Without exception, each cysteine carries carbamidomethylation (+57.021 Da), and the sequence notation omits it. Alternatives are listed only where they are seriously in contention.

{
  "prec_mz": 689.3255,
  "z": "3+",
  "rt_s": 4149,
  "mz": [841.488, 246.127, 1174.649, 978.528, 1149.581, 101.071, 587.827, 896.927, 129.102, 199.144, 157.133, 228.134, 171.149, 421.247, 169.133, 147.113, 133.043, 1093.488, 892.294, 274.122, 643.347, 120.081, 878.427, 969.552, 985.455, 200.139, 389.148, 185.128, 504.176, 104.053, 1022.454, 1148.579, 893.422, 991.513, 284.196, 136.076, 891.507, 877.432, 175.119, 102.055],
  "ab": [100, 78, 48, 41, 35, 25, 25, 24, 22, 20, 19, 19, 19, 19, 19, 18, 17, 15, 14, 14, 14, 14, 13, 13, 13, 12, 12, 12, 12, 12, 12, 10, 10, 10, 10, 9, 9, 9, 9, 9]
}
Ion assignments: immonium Q 101.071, immonium E 102.055, immonium M 104.053, y1-H2O 129.102, a1 133.043, y1 147.113, a2 246.127, b2 274.122, b3 389.148, b4 504.176, y11++ 587.827, y12-NH3++ 643.347, y16++ 896.927, y9 978.528, y11 1174.649
Match: CLDDMEQPVSSADKLMVK
Conf.: good, 90%
Close rivals: none found
Theoretical neutral mass: 2064.9530 Da
Matched intensity: 46%
Protein match: DUF177 domain-containing protein (DWX27_21765, A0A3E4I6V7)
Location: 73-90
Order not shown by the fragments: C1-L2, M5-Q7, P8-V9, S10-V17

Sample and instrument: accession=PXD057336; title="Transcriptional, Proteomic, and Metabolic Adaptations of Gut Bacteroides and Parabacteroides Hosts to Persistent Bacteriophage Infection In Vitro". Enzyme used for proteolysis: trypsin. Instrument: Orbitrap Exploris 480; fragmentation: HCD.